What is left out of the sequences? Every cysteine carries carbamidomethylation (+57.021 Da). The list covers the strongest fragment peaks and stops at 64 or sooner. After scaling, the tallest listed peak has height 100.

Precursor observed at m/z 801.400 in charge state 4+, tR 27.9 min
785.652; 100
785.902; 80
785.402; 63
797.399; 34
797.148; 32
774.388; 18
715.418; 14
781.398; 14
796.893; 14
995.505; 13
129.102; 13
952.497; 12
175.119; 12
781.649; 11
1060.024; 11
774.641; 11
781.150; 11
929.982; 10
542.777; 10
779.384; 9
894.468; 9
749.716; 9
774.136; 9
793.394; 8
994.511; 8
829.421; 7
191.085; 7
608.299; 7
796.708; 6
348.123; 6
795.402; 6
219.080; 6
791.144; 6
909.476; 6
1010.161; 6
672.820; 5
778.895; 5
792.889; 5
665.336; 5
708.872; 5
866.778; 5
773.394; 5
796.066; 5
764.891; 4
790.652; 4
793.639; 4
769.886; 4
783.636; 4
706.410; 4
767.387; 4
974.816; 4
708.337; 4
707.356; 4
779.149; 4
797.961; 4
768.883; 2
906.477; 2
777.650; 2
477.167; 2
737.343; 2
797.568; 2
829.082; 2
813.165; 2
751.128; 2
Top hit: M[+15.9949]AEEKLTHKMEANKENREAQMAAKLER - 0.99
Modified residues: oxidation on M1
Molecular formula: C131H224N42O45S3
Monoisotopic mass: 3201.5693 Da
Source protein: Stathmin (STMN1, P16949)
Taxon: Homo sapiens
Observed mass: 3201.571 Da
Matched peaks:
785.652; 100 = prec-CH4SO++++ M+1
785.902; 80 = prec-CH4SO++++ M+2
785.402; 63 = prec-CH4SO++++
797.399; 34 = prec-NH3++++ M+1
797.148; 32 = prec-NH3++++
774.388; 18 = none
715.418; 14 = none
781.398; 14 = none
796.893; 14 = prec-H2O++++
995.505; 13 = y25+++
129.102; 13 = none
952.497; 12 = y24+++
175.119; 12 = y1+
781.649; 11 = none
1060.024; 11 = y18++
774.641; 11 = none
781.150; 11 = none
929.982; 10 = y16++
542.777; 10 = b9++
779.384; 9 = none
894.468; 9 = y15++
749.716; 9 = y19+++
774.136; 9 = none
793.394; 8 = none
994.511; 8 = y17++
829.421; 7 = none
191.085; 7 = a2+
608.299; 7 = b10++
796.708; 6 = none
348.123; 6 = b3+
795.402; 6 = y20+++
219.080; 6 = b2+
791.144; 6 = none
909.476; 6 = y23+++
1010.161; 6 = b26+++
672.820; 5 = b11++
778.895; 5 = none
792.889; 5 = none
665.336; 5 = none
708.872; 5 = y12++
866.778; 5 = y22+++
773.394; 5 = y13++
796.066; 5 = none
764.891; 4 = none
790.652; 4 = none
793.639; 4 = none
769.886; 4 = none
783.636; 4 = none
706.410; 4 = none
767.387; 4 = none
974.816; 4 = none
708.337; 4 = b12++
707.356; 4 = none
779.149; 4 = none
797.961; 4 = none
768.883; 2 = none
906.477; 2 = none
777.650; 2 = none
477.167; 2 = b4+
737.343; 2 = none
797.568; 2 = none
829.082; 2 = y21+++
813.165; 2 = none
751.128; 2 = none

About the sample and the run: This sample is of Homo sapiens origin. Conditions of this sample: strain: K562; material: cytoplasmic fraction; extract: total protein; method: nanoLC-MS/MS Q Exactive Plus, data-dependent; fraction: unfractionated. The sample was digested using trypsin. Fragmentation was carried out by HCD.